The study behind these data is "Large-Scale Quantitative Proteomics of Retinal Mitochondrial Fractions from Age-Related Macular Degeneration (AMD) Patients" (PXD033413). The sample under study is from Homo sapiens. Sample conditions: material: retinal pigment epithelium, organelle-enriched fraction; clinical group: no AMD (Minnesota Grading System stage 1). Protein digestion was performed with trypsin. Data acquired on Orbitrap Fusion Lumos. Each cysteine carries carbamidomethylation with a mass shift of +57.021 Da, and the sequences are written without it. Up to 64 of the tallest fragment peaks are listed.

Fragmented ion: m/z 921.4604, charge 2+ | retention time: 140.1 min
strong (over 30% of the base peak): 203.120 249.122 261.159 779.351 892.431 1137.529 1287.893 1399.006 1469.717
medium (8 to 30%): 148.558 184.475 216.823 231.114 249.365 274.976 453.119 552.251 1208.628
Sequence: MVTFLLNMLPDQEYK (fairly high)
Modifications: none | Chemical formula: C84H132N18O24S2 | Calculated mass: 1840.9103 Da | Bond coverage: 4 of 14 | Protein's organism: Homo sapiens | Measured neutral mass: 1840.906 Da | Order taken from the database: M1-V2, T3-L6, N7-M8, P10-K15
Annotation: y6 = 779.351, y7 +L = 892.431, y9 +NM = 1137.529, b2 +MV = 231.114, a2 = 203.120